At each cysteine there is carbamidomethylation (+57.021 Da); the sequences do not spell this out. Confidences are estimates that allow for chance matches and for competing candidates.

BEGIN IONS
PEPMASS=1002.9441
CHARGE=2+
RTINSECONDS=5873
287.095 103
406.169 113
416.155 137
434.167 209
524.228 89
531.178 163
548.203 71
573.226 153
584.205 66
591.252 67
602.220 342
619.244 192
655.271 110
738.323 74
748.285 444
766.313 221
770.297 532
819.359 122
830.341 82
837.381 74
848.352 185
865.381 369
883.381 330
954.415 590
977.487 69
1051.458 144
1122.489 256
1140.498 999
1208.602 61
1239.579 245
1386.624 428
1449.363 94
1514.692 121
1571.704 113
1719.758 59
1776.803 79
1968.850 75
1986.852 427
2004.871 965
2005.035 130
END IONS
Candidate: DNGFGGAFVWALDMDDFK - 0.99
Formula: C92H125N21O28S; Calculated monoisotopic mass: 2003.8724 Da; Precursor error: +0.6 ppm; Explained intensity: 84%; Backbone bonds with an ion: 12 of 17; Observed mass: 2003.874 Da
Labelled peaks: y4 at 524.228, y5 at 655.271, y6 at 770.297, y7 at 883.381, y8 at 954.415, y9 at 1140.498, y10 at 1239.579, y11 at 1386.624, y13 at 1514.692, y14 at 1571.704, b3 at 287.095, b4 at 434.167, b6 at 548.203, b7 at 619.244, b8 at 766.313, b9 at 865.381, b10 at 1051.458, b11 at 1122.489, b4-H2O at 416.155, b6-NH3 at 531.178, b7-NH3 at 602.220, b8-H2O at 748.285, b9-NH3 at 848.352, a4 at 406.169, a7 at 591.252, a9 at 837.381, p at 2004.871

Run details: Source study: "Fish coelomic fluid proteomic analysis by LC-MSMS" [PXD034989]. Proteins were cut into peptides with trypsin. Instrument used: timsTOF Pro.